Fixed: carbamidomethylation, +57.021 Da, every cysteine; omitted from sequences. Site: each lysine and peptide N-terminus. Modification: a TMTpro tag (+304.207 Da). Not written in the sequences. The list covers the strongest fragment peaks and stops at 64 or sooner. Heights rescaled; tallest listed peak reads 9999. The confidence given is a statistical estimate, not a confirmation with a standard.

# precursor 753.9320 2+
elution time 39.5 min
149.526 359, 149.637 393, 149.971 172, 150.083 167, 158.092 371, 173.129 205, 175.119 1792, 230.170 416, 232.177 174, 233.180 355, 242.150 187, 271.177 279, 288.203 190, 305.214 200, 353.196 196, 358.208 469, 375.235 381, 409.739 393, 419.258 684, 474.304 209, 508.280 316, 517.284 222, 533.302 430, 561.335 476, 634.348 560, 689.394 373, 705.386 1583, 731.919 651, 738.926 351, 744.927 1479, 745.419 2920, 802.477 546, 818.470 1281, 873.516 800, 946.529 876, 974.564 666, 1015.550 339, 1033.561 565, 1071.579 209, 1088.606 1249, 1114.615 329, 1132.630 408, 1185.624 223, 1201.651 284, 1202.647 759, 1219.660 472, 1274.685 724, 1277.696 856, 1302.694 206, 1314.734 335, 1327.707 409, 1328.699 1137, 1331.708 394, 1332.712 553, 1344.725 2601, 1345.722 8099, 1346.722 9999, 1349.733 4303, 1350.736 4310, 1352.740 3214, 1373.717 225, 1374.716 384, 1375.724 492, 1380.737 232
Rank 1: NNTALQSVSLR
Confidence: 0.99
Mods: only the fixed ones | Chemical formula: C57[13C]7H112N18[15N]2O21 | Monoisotopic mass: 1505.8486 Da | Precursor error: +0.5 ppm | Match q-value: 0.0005 | Stretches of unproven order: none
Peaks accounted for: y1-NH3 158.09 | y1 175.12 | y2-NH3 271.18 | y2 288.20 | tag ion 305.21 | y3-NH3 358.21 | y3 375.24 | b1 419.26 | y4 474.30 | b2 533.30 | y5 561.34 | b3 634.35 | y6 689.39 | b4 705.39 | p-H2O^2 744.93 | p-NH3^2 745.42 | y7 802.48 | b5 818.47 | y8 873.52 | b6 946.53 | y9 974.56 | b7-H2O 1015.55 | b7 1033.56 | y10-NH3 1071.58 | y10 1088.61 | b8-H2O 1114.62 | b8 1132.63 | b9-H2O 1201.65 | b9 1219.66 | b10-H2O 1314.73

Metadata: Sample from Mus musculus. Recorded for this sample: extract: streptavidin-enriched biotinylated proteins; fraction: fraction 8. enzyme=trypsin. Fragment ions were generated by HCD.